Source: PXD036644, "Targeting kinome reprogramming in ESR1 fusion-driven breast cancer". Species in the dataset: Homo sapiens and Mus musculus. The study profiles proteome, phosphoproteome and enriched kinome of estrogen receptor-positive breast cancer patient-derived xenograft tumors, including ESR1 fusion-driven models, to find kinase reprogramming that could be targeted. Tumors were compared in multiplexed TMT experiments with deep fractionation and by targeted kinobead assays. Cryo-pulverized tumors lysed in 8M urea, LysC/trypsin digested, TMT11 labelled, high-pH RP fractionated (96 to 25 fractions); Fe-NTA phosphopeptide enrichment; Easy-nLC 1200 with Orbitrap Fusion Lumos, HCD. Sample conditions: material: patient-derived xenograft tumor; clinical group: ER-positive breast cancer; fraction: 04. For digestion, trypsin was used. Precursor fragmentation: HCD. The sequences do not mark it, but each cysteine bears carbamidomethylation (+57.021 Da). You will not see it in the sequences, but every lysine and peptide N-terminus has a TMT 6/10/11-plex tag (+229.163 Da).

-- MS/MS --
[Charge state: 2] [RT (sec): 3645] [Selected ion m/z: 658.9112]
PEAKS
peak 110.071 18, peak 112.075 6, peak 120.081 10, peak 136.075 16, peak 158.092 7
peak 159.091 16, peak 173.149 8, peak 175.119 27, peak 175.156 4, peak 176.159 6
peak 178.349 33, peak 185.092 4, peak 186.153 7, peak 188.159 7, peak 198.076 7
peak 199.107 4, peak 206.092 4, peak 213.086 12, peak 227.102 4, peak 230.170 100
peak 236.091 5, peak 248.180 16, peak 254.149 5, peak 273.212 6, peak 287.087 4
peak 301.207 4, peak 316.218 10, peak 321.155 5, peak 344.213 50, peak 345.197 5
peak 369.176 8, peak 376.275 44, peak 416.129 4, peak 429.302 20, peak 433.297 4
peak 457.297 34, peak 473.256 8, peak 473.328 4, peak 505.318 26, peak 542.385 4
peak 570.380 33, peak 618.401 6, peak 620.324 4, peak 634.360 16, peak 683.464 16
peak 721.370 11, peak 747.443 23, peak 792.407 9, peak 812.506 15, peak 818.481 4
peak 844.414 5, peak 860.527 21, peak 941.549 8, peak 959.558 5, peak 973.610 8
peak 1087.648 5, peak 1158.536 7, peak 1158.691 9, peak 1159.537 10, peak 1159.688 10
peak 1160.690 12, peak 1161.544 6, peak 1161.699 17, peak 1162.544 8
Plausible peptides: {"NLLLEEK": "moderate", "NIILEEK": "very low", "NLILEEK": "very low", "NILLEEK": "very low"}
The sequence fits with Ile and with Leu.
Observed mass: 1315.808 Da
Explained peaks for the leading candidate:
intact tag: 230.17
a1: 316.22
b1: 344.21
y1: 376.28
a2: 429.30
b2: 457.30
y2: 505.32
a3: 542.39
b3: 570.38
y3: 634.36
b4: 683.46
y4: 747.44
b5: 812.51
y5: 860.53
b6: 941.55
y6: 973.61